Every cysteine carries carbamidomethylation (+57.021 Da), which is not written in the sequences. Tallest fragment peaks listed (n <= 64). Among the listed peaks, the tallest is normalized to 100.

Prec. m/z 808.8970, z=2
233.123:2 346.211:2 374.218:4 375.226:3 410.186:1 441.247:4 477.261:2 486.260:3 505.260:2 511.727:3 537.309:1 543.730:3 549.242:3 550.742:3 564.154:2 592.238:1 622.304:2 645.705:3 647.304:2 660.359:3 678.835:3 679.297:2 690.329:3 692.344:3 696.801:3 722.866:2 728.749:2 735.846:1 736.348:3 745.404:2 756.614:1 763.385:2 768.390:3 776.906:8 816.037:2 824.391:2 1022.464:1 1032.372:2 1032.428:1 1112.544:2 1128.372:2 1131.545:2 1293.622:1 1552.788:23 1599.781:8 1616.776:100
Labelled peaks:
m/z 375.226: y3 +DIK
m/z 660.359: y5 +RE
m/z 1112.544: y9
m/z 622.304: y10 2+ +M
m/z 678.835: y11 2+ +L
m/z 374.218: b3 +M[Oxidation]LL
m/z 505.260: b4 +M
m/z 679.297: b11 2+
m/z 735.846: b12 2+ +I
m/z 486.260: y4-H2O
m/z 346.211: a3
Possible peptides:
* M[Oxidation]LLMHSNNREDIK (confidence 0.90)
Formula: C66H113N21O22S2; Precursor error: -1.0 ppm; Cleavages seen: 7 of 12; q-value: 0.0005; Source protein: Elongation factor G (fusA, B8H414); Protein positions: 355-367

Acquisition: Species sampled: Caulobacter vibrioides NA1000. Recorded for this sample: strain: NA1000; material: whole cells. The proteins were cleaved with trypsin. Data were collected on timsTOF Pro.